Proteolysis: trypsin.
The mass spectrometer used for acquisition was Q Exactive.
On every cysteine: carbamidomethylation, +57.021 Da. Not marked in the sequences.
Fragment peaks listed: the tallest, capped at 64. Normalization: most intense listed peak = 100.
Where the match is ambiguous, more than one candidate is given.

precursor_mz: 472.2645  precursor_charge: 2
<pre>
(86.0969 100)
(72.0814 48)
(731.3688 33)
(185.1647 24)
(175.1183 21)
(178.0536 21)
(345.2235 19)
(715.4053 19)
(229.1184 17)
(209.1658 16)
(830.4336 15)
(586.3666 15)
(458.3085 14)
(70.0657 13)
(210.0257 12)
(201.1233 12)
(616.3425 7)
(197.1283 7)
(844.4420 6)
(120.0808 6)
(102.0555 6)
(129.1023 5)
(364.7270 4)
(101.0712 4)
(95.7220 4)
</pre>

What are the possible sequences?
LDEQIAVR (prob. 0.99)

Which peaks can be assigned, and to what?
{"Imm-V": 72.0814, "Imm-L/I": 86.0969, "Imm-Q": 101.0712, "Imm-E": 102.0555, "y1": 175.1183, "a2": 201.1233, "b2": 229.1184, "y3": 345.2235, "y4": 458.3085, "y5": 586.3666, "y6": 715.4053, "y7": 830.4336}

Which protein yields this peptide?
3-amino-5-hydroxybenzoate synthase (rifK, O52552), residues 252 to 259.

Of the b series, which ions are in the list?
b2.

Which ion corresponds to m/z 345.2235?
The ion observed at m/z 345.2235 is y3. It represents the last 3 residues (AVR), charge 1+.

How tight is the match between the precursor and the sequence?
Theory gives m/z 472.2640; the error is then +1.1 ppm.